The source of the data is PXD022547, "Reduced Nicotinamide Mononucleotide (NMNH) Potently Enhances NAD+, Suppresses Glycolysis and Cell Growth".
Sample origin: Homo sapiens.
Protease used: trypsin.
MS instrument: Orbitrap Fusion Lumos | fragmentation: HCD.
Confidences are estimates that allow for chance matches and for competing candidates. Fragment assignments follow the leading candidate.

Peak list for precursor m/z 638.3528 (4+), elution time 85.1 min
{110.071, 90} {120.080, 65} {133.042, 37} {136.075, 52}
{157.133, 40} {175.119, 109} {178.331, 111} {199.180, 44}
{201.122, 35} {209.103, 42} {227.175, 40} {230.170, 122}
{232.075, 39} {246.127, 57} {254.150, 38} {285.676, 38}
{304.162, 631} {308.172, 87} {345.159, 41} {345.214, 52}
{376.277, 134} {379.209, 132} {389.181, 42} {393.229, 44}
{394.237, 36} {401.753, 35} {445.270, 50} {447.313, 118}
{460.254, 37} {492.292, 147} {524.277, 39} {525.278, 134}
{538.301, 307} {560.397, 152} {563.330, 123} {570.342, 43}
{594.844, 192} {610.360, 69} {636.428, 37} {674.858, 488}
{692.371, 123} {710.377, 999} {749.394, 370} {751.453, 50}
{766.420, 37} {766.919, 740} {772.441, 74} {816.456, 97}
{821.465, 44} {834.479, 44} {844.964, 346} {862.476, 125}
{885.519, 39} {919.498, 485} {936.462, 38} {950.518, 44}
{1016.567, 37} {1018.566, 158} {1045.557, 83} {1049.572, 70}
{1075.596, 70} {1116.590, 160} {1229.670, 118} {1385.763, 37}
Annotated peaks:
175.119  y1
304.162  y2
445.270  y5^2
1075.596  y7
538.301  y7^2
594.844  y8^2
674.858  y9^2
710.377  y10^2
816.456  y12^2
844.964  y13^2
308.172  b3
379.209  b4
492.292  b5
563.330  b6
692.371  b7
749.394  b8
862.476  b9
919.498  b10
460.254  b10^2
1018.566  b11
766.919  b16^2
834.479  a9
209.103  AH internal
232.075  AC[+57.0215] internal
345.159  IAC[+57.0215] internal
110.071  imm(H)
133.042  imm(C(cam))
230.170  whole tag
Putative peptide: VAHALAEGLGVIAC[+57.0215]IGEK[+229.1629]LDER - high, 99%
Chemical formula: C108[13C]4H189N30[15N]O34S | Monoisotopic mass: 2549.3838 Da | Precursor error: -0.7 ppm | Intensity explained: 73% | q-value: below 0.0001 | Protein match: Triosephosphate isomerase (TPI1, P60174) | Taxon: Homo sapiens | Neutral mass: 2549.382 Da | Order taken from the database: V1-H3, K18-D20